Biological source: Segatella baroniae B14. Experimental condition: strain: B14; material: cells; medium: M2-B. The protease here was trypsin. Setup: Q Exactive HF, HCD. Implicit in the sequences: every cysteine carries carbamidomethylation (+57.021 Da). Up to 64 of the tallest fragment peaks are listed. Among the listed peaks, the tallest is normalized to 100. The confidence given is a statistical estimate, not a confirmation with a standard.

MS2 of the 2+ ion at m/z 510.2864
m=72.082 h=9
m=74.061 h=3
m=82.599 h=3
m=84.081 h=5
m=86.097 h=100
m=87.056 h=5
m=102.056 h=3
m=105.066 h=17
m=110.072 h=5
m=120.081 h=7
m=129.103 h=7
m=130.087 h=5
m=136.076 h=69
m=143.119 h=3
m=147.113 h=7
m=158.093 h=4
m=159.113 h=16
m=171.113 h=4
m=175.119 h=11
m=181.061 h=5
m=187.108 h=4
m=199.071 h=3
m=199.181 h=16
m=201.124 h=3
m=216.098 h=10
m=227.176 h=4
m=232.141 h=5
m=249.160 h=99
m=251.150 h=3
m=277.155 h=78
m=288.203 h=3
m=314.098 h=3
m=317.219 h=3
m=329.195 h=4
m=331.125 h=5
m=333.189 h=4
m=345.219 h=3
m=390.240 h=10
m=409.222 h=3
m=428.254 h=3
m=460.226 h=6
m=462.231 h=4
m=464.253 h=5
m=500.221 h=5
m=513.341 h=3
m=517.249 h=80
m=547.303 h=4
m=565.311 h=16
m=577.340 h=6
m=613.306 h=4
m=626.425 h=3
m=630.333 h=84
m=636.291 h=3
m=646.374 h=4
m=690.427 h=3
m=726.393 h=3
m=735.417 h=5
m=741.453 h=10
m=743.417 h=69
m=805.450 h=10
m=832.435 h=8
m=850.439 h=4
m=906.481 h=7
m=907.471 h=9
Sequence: LYIIGNNGR (0.99)
Mods: none | Formula: C45H74N14O13 | Intensity explained: 73% | Bond coverage: 7 of 8 | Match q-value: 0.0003 | Species: Segatella baroniae
Fragment annotation: 86.10 = L/I immonium, 249.16 = a2, 630.33 = y6, 517.25 = y5, 277.16 = b2, 743.42 = y7, 136.08 = Y immonium, 199.18 = int. II-CO, 175.12 = y1, 390.24 = b3, 906.48 = y8, 460.23 = y4, 87.06 = N immonium, 232.14 = y2, 500.22 = y5-NH3, 158.09 = y1-NH3, 227.18 = int. II, 613.31 = y6-NH3, 726.39 = y7-NH3
Another precursor seems to contribute: LGDGLGVAYR [z=2] - 171.11 = b2, 409.22 = y3, 565.31 = y5, 735.42 = y7, 850.44 = y8, 907.47 = y9